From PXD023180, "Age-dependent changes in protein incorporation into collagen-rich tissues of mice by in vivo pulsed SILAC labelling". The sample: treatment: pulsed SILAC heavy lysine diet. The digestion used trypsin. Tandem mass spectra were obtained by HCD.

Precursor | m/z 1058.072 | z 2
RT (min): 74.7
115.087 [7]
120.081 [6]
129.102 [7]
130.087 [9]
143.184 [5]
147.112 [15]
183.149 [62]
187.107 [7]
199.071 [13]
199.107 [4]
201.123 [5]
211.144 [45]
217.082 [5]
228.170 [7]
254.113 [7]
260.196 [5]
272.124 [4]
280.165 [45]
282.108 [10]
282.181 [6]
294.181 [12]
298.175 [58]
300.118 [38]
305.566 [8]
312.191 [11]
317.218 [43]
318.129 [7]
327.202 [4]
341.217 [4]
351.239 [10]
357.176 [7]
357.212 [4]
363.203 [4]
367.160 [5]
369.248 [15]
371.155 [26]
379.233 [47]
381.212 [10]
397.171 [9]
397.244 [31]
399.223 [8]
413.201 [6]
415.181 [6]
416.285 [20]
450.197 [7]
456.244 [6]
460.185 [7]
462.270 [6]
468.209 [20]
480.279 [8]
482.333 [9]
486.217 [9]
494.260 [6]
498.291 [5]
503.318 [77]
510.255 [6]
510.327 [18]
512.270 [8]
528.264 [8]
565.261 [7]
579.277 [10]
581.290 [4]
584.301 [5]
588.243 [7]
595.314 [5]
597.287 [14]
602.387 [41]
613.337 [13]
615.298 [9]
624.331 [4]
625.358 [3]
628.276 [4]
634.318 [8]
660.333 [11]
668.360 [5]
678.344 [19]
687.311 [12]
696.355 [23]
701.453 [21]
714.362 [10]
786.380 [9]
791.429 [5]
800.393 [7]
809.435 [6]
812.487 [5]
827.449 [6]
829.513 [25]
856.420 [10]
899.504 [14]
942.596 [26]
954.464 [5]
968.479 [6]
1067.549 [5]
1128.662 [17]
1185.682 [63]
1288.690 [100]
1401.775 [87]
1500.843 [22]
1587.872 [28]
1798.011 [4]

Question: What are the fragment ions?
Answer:
147.11: y1
260.20: y2
317.22: y3
416.29: y4
503.32: y5
602.39: y6
701.45: y7
829.51: y8
942.60: y9
1128.66: y11
1185.68: y12
1288.69: y13
1401.78: y14
1500.84: y15
1587.87: y16
1798.01: y18
899.50: y18++
217.08: b2
318.13: b3
415.18: b4
528.26: b5
615.30: b6
714.36: b7
827.45: b8
129.10: y1-H2O
130.09: y1-NH3
812.49: y8-NH3
199.07: b2-H2O
300.12: b3-H2O
397.17: b4-H2O
510.26: b5-H2O
597.29: b6-H2O
696.36: b7-H2O
809.44: b8-H2O
183.15: int PL-CO
187.11: int SV
199.11: int TP
201.12: int LS
211.14: int PL
280.17: int PLS-H2O
294.18: int TPL-H2O
298.18: int PLS
312.19: int TPL
327.20: int QVV
341.22: int IQV
357.18: int DIQ
357.21: int SVGI
397.24: int PLSV
399.22: int TPLS
456.24: int DIQV
510.33: int PLSVL
613.34: int PLSVLC

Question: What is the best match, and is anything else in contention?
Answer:
* DTTPLSVLCGADIQVVSVGIK - very high, 99%

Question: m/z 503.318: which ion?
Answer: The peak at m/z 503.318 is y5: the last 5 residues (SVGIK), charge 1+.

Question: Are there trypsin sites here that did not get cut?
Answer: No, none.

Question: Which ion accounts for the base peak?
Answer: m/z 1288.690 corresponds to y13, i.e. the last 13 residues (CGADIQVVSVGIK), charge 1+.

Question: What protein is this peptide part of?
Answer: Collagen alpha-1(VI) chain (Col6a1, Q04857), residues 736 to 756.